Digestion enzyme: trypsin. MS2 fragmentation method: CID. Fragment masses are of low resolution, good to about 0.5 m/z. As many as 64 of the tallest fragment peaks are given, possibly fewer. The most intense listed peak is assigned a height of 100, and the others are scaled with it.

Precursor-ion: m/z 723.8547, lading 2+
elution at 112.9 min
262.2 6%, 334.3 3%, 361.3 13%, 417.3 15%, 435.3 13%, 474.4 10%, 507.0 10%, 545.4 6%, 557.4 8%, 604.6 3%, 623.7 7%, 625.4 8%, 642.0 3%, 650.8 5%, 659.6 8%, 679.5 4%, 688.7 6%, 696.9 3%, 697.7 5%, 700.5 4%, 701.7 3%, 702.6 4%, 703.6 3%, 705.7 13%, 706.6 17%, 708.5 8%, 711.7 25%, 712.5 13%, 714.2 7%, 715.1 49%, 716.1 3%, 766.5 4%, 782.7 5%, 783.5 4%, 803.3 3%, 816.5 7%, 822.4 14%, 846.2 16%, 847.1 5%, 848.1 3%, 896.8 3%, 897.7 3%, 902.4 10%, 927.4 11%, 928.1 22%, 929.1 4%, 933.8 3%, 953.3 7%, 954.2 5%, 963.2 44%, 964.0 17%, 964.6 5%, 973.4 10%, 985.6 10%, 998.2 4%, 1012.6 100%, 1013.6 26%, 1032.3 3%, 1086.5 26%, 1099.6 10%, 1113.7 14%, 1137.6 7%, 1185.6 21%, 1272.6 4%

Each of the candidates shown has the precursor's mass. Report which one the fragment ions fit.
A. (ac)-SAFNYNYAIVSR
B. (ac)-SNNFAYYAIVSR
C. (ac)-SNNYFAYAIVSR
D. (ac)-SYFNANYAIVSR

A

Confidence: high
Fragment ions:
262.2: y2
361.3: y3
474.4: y4
545.4: y5
625.4: b5
659.6: y11++
708.5: y6
715.1: precursor-H2O++
822.4: y7
902.4: b7
973.4: b8
985.6: y8
1086.5: b9
1099.6: y9
1185.6: b10
1272.6: b11